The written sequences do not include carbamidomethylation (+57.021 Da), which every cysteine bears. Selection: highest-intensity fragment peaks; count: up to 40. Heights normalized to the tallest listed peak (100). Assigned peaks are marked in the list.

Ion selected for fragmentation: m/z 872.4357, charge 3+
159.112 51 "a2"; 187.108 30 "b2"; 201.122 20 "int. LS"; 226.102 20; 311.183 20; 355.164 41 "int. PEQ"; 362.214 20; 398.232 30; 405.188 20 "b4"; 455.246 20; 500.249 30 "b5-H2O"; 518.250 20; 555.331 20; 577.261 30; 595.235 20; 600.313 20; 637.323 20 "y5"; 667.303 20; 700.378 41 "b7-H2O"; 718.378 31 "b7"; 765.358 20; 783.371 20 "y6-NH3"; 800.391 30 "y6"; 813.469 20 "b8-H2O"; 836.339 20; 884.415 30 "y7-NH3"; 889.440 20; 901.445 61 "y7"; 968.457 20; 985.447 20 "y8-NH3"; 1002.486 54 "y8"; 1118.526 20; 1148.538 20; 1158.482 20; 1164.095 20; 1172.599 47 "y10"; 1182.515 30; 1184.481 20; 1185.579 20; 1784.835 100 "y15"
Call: SVSMILSIPEQEEGLTTYQFSQK (confidence 0.90)
Intensity explained: 58%; Cleavages seen: 9 of 22; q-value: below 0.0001; Stretches of unproven order: S1-V2, S3-M4, I5-S7, P9-E13, G14-L15, Q19-K23

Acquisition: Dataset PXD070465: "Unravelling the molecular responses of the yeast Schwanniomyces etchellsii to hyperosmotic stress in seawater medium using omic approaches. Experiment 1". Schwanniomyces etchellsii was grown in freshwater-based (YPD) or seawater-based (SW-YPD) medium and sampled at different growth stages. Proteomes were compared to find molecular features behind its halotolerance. Conditions of this sample: organism: Schwanniomyces etchellsii; strain: CECT 11406; material: yeast cells. Proteolytic enzyme: trypsin. The experiment used TripleTOF 6600+ as its mass spectrometer.